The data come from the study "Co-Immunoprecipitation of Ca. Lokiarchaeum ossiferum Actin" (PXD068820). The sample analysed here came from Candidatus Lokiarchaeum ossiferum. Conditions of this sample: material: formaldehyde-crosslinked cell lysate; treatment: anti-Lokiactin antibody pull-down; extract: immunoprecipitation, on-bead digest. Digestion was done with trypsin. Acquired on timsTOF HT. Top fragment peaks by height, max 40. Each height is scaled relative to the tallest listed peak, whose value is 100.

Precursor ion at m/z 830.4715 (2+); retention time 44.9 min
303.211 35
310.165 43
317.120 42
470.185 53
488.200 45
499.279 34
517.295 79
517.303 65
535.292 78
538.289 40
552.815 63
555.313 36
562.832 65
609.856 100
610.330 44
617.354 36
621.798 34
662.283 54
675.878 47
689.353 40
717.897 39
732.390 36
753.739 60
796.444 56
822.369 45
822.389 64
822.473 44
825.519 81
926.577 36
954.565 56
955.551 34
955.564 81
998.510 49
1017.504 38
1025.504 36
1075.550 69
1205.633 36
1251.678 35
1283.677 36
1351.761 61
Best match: LISELRLEPAEVYK [90%]
Molecular formula: C76H126N18O23
Calculated monoisotopic mass: 1658.9243 Da
Error: +2.5 ppm
Bonds covered: 6 of 13
Order taken from the database: L1-L5, R6-L7, P9-A10, Y13-K14
Interpreted peaks: 538.289 is y4, 552.815 is y9^2, 825.519 is b7, 954.565 is b8 +E, 1251.678 is b11 +PAE, 675.878 is b12^2 +V, 689.353 is y6-17, 517.303 is b9-18^2, 617.354 is b11-18^2